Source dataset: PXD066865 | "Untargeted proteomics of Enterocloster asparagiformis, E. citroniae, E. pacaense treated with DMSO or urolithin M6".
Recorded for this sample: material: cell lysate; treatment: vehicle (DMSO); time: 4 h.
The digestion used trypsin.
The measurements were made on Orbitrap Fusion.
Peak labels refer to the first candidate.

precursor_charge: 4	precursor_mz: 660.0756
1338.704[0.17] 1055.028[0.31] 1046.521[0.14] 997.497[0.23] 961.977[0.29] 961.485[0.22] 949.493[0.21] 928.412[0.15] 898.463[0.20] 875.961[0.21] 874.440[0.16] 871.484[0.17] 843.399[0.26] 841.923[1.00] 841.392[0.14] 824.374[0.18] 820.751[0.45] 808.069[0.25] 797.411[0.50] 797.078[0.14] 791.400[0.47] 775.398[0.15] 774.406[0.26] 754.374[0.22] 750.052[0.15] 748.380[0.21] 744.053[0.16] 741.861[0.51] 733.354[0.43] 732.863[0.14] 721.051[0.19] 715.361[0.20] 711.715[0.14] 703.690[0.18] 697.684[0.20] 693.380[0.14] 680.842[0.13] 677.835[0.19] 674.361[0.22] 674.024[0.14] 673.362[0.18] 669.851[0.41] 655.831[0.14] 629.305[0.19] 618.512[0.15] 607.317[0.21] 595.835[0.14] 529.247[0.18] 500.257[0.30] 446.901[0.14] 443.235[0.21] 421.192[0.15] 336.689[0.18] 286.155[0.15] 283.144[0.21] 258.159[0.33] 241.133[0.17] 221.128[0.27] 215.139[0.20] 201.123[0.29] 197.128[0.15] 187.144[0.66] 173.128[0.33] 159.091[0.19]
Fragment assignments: {"y7": 874.440, "y11++": 677.835, "y12++": 741.861, "y13++": 791.400, "y14++": 841.923, "y15++": 898.463, "y18++": 1055.028, "y18+++": 703.690, "b2": 286.155, "y12-H2O++": 732.863, "y12-NH3++": 733.354, "y17-H2O++": 997.497, "y18-NH3++": 1046.521, "a2": 258.159, "immonium W": 159.091}
Call: WVNEPDTLTVQEITHKDYTGYK (high)
PTMs: none
Theoretical neutral mass: 2636.2758 Da
Explained intensity: 30%
Precursor neutral mass: 2636.273 Da